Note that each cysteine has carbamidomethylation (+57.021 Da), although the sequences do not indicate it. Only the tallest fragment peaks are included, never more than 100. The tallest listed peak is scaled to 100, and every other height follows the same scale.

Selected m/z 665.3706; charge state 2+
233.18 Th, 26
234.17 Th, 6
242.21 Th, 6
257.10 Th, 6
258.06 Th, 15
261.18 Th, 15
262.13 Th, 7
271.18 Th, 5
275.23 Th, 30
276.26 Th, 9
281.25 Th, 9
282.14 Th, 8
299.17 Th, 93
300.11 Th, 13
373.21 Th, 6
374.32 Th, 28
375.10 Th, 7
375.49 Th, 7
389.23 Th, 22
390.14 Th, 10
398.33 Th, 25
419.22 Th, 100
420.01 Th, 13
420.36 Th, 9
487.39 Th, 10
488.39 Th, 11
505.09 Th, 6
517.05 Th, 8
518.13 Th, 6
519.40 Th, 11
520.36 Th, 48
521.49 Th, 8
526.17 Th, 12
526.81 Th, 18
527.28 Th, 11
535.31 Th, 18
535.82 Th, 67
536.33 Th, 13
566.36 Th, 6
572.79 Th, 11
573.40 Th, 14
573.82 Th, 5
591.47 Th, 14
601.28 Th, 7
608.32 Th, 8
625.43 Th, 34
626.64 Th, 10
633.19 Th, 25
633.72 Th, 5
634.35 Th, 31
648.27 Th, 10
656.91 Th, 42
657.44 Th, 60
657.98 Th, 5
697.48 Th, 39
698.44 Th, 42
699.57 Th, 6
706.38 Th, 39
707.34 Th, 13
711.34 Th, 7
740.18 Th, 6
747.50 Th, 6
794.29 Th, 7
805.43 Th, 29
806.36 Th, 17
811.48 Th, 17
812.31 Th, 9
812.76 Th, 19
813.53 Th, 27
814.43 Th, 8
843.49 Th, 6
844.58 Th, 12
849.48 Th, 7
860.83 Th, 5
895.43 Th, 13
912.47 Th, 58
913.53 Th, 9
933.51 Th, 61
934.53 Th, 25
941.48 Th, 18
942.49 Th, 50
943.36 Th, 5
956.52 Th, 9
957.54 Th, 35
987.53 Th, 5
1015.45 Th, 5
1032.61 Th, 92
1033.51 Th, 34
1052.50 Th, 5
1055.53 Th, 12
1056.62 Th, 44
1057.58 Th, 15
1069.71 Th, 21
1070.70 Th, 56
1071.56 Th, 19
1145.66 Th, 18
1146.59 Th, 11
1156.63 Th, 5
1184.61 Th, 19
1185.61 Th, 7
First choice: FIQEDPLLVQK
Probability correct: 99%
Mods: none | Molecular formula: C62H100N14O18 | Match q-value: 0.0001 | Source protein: ABC transporter domain-containing protein (AB1Y20_005507, A0AB34J6F6) | Observed mass: 1328.727 Da
Labelled peaks: 697.48 [y6+] | 275.23 [y2+] | 374.32 [y3+] | 233.18 [a2+] | 633.19 [b5+] | 389.23 [b3+] | 1069.71 [y9+] | 941.48 [y8+] | 535.31 [y9++] | 261.18 [b2+] | 1055.53 [b9+] | 487.39 [y4+] | 956.52 [b8+] | 843.49 [b7+]

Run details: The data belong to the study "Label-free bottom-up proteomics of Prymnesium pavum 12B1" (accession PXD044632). The sample was taken from Prymnesium parvum. Experimental condition: strain: 12B1; material: lyophilized cell pellet; extract: tryptic peptides (urea/SDS lysate). The proteins underwent trypsin digestion. Spectra from Orbitrap Fusion, fragmentation method CID. Low-resolution MS/MS; allow 0.5 m/z on fragment masses.